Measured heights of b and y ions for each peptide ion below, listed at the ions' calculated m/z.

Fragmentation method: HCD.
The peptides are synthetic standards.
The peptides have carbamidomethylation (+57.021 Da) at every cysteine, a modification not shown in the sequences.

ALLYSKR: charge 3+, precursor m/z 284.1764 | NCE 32
666.393 -> 13 (y5)
553.309 -> 100 (y4)
390.246 -> 74 (y3)
303.214 -> 9 (y2)
277.158 -> 7 (y4 2+)
175.119 -> 89 (y1)

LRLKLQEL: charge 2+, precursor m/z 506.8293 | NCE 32
899.567 -> 13 (y7)
881.557 -> 13 (b7)
752.514 -> 82 (b6)
743.466 -> 11 (y6)
630.382 -> 5 (y5)
624.456 -> 53 (b5)
511.371 -> 55 (b4)
502.287 -> 3 (y4)
450.287 -> 100 (y7 2+)
441.282 -> 55 (b7 2+)
389.203 -> 8 (y3)
383.277 -> 29 (b3)
376.761 -> 24 (b6 2+)
312.731 -> 11 (b5 2+)
270.192 -> 26 (b2)
261.145 -> 11 (y2)
132.102 -> 47 (y1)

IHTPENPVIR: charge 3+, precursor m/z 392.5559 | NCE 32
692.336 -> 11 (b6)
598.367 -> 8 (y5)
578.293 -> 12 (b5)
484.324 -> 100 (y4)
449.251 -> 2 (b4)
387.271 -> 53 (y3)
352.198 -> 53 (b3)
288.203 -> 51 (y2)
251.150 -> 50 (b2)
242.666 -> 43 (y4 2+)
175.119 -> 28 (y1)

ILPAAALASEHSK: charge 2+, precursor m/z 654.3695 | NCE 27
1081.564 -> 16 (y11)
984.511 -> 3 (y10)
913.474 -> 6 (y9)
842.437 -> 5 (y8)
771.400 -> 5 (y7)
658.315 -> 7 (y6)
597.828 -> 5 (y12 2+)
587.278 -> 4 (y5)
541.285 -> 100 (y11 2+)
537.340 -> 1 (b6)
466.302 -> 1 (b5)
371.204 -> 1 (y3)
234.145 -> 1 (y2)
227.175 -> 7 (b2)
147.113 -> 2 (y1)

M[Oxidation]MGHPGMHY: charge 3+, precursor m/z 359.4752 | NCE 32
798.335 -> 1 (y7)
758.278 -> 2 (b7)
741.314 -> 2 (y6)
627.238 -> 20 (b6)
604.255 -> 100 (y5)
507.202 -> 35 (y4)
473.164 -> 10 (b4)
450.181 -> 11 (y3)
399.671 -> 8 (y7 2+)
371.160 -> 14 (y6 2+)
336.105 -> 4 (b3)
319.140 -> 70 (y2)
314.123 -> 15 (b6 2+)
302.631 -> 35 (y5 2+)
279.083 -> 6 (b2)
237.085 -> 1 (b4 2+)
182.081 -> 32 (y1)

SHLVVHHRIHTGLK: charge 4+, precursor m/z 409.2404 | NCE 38
966.538 -> 1 (b8)
961.569 -> 8 (y8)
824.510 -> 4 (y7)
673.378 -> 1 (b6)
668.409 -> 2 (y6)
648.886 -> 3 (y11 2+)
608.844 -> 1 (b10 2+)
599.352 -> 5 (y10 2+)
555.325 -> 3 (y5)
549.818 -> 10 (y9 2+)
540.315 -> 2 (b9 2+)
536.319 -> 8 (b5)
516.307 -> 11 (y13 3+)
483.773 -> 5 (b8 2+)
481.288 -> 17 (y8 2+)
458.922 -> 1 (b12 3+)
437.251 -> 24 (b4)
418.266 -> 9 (y4)
412.759 -> 3 (y7 2+)
406.232 -> 4 (b10 3+)
366.881 -> 3 (y9 3+)
338.182 -> 56 (b3)
337.193 -> 2 (b6 2+)
317.218 -> 10 (y3)
260.197 -> 6 (y2)
225.098 -> 100 (b2)
147.113 -> 31 (y1)

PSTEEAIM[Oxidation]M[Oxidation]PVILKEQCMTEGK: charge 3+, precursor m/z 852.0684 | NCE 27
1532.781 -> 57 (y13)
1336.660 -> 43 (y11)
1229.073 -> 57 (y21 2+)
1223.576 -> 100 (y10)
1185.557 -> 71 (y20 2+)
1135.033 -> 29 (y19 2+)
1110.492 -> 57 (y9)
1005.990 -> 57 (y17 2+)
982.397 -> 43 (y8)
970.472 -> 57 (y16 2+)
913.930 -> 57 (y15 2+)
853.354 -> 29 (y7)
840.412 -> 57 (y14 2+)
766.894 -> 43 (y13 2+)
728.346 -> 43 (b7)
668.834 -> 29 (y11 2+)
615.262 -> 43 (b6)
544.225 -> 43 (b5)
434.225 -> 29 (y4)
415.182 -> 29 (b4)
204.134 -> 57 (y2)
185.092 -> 57 (b2)

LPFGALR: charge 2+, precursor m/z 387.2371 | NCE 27
660.383 -> 22 (y6)
563.330 -> 43 (y5)
416.262 -> 24 (y4)
359.240 -> 1 (y3)
330.695 -> 100 (y6 2+)
282.169 -> 2 (y5 2+)
211.144 -> 6 (b2)
175.119 -> 3 (y1)

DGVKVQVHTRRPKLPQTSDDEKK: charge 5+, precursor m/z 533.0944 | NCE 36
822.384 -> 32 (y7)
807.981 -> 5 (b14 2+)
754.749 -> 4 (y19 3+)
753.405 -> 8 (b20 3+)
721.726 -> 4 (y18 3+)
721.336 -> 63 (y6)
715.063 -> 9 (b19 3+)
676.720 -> 4 (b18 3+)
647.710 -> 11 (b17 3+)
634.304 -> 96 (y5)
614.027 -> 58 (b16 3+)
571.341 -> 28 (b15 3+)
538.990 -> 42 (b14 3+)
519.277 -> 74 (y4)
501.295 -> 13 (b13 3+)
499.287 -> 31 (b5)
426.246 -> 11 (b11 3+)
411.696 -> 11 (y7 2+)
404.250 -> 57 (y3)
361.172 -> 30 (y6 2+)
317.656 -> 22 (y5 2+)
314.177 -> 2 (b6 2+)
275.208 -> 100 (y2)
272.124 -> 17 (b3)
260.142 -> 41 (y4 2+)
212.106 -> 3 (y5 3+)
202.629 -> 24 (y3 2+)
173.056 -> 30 (b2)
147.113 -> 74 (y1)
138.108 -> 7 (y2 2+)

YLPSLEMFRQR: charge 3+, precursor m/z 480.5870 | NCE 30
638.845 -> 2 (y10 2+)
582.303 -> 100 (y9 2+)
533.777 -> 21 (y8 2+)
490.261 -> 6 (y7 2+)
369.197 -> 2 (y5 2+)
277.155 -> 3 (b2)
175.119 -> 2 (y1)

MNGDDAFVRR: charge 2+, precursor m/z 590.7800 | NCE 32
1006.441 -> 17 (b9)
935.469 -> 5 (y8)
878.448 -> 3 (y7)
763.421 -> 6 (y6)
648.394 -> 16 (y5)
577.357 -> 4 (y4)
533.166 -> 7 (b5)
525.260 -> 28 (y9 2+)
503.724 -> 3 (b9 2+)
468.238 -> 13 (y8 2+)
439.728 -> 4 (y7 2+)
430.288 -> 4 (y3)
418.139 -> 3 (b4)
382.214 -> 89 (y6 2+)
331.220 -> 4 (y2)
324.701 -> 100 (y5 2+)
246.091 -> 14 (b2)
175.119 -> 45 (y1)

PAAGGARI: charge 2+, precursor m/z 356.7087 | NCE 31
615.357 -> 100 (y7)
544.320 -> 80 (y6)
473.283 -> 25 (y5)
416.262 -> 4 (y4)
288.203 -> 2 (y2)
240.134 -> 4 (b3)
169.097 -> 33 (b2)

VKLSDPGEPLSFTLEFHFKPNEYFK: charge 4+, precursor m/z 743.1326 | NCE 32
1485.716 -> 5 (y11)
1356.674 -> 9 (y10)
1209.605 -> 12 (y9)
1072.546 -> 38 (y8)
1036.567 -> 10 (b10)
1024.020 -> 12 (y16 2+)
967.478 -> 55 (y15 2+)
949.488 -> 6 (b17 2+)
925.478 -> 32 (y7)
923.962 -> 24 (y14 2+)
923.483 -> 8 (b9)
880.959 -> 5 (b16 2+)
850.428 -> 34 (y13 2+)
838.429 -> 4 (b22 3+)
826.430 -> 100 (b8)
799.904 -> 10 (y12 2+)
797.383 -> 44 (y6)
777.388 -> 4 (y19 3+)
715.367 -> 23 (y17 3+)
697.388 -> 24 (b7)
682.351 -> 5 (b18 3+)
678.840 -> 16 (y10 2+)
605.306 -> 17 (y9 2+)
586.287 -> 9 (y4)
543.314 -> 43 (b5)
463.243 -> 6 (y7 2+)
462.245 -> 12 (b9 2+)
457.245 -> 14 (y3)
428.287 -> 4 (b4)
413.719 -> 12 (b8 2+)
349.198 -> 5 (b7 2+)
341.255 -> 6 (b3)
294.181 -> 27 (y2)
272.160 -> 6 (b5 2+)
228.171 -> 19 (b2)
147.113 -> 26 (y1)